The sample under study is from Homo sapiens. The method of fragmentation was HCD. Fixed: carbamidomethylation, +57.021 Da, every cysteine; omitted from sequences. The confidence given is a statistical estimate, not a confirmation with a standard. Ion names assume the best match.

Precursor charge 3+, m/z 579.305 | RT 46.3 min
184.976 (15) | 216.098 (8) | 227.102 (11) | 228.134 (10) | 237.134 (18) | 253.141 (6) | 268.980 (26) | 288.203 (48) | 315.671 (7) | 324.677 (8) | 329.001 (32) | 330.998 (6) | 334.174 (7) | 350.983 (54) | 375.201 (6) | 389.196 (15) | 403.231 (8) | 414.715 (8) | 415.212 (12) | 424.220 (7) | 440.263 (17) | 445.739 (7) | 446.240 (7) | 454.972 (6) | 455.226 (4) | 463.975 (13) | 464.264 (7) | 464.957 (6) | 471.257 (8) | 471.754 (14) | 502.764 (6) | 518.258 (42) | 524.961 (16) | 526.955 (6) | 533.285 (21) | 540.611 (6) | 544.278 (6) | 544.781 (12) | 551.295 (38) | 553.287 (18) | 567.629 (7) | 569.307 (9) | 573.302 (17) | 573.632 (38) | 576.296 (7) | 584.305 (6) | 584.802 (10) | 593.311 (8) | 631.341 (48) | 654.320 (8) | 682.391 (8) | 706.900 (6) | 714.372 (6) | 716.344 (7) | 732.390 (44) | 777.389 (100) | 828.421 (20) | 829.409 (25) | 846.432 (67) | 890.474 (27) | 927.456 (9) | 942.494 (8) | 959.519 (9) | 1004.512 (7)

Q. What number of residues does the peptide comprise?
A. The peptide is 16 residues long.

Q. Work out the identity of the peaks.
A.
288.20: y2+
403.23: y3+
518.26: y4+
631.34: y5+
732.39: y6+
846.43: y7+
959.52: y8+
544.78: y9++
593.31: y10++
237.13: b2+
464.26: b5+
551.30: b6+
324.68: b7++
777.39: b8+
389.20: b8++
890.47: b9+
445.74: b9++
1004.51: b10+
502.76: b10++
553.29: b11++
714.37: y6-H2O+
828.42: y7-H2O+
829.41: y7-NH3+
414.72: y7-H2O++
415.21: y7-NH3++
942.49: y8-NH3+
471.26: y8-H2O++
471.75: y8-NH3++
584.31: y10-H2O++
584.80: y10-NH3++
533.29: b6-H2O+
315.67: b7-H2O++
544.28: b11-H2O++
716.34: b14-NH3++
573.30: precursor-H2O+++
573.63: precursor-NH3+++
216.10: internal-NT
227.10: internal-PE
228.13: internal-IN
446.24: b9++ 13C

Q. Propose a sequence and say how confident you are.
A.
* VHGGLSPEINTLDDIR [almost certain]

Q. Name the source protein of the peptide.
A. Protein phosphatase 3 catalytic subunit alpha (PPP3CA, Q08209), residues 198 to 213.

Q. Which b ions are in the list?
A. b2, b5, b6, b7, b8, b9, b10 and b11.

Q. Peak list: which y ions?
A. y2, y3, y4, y5, y6, y7, y8, y9 and y10.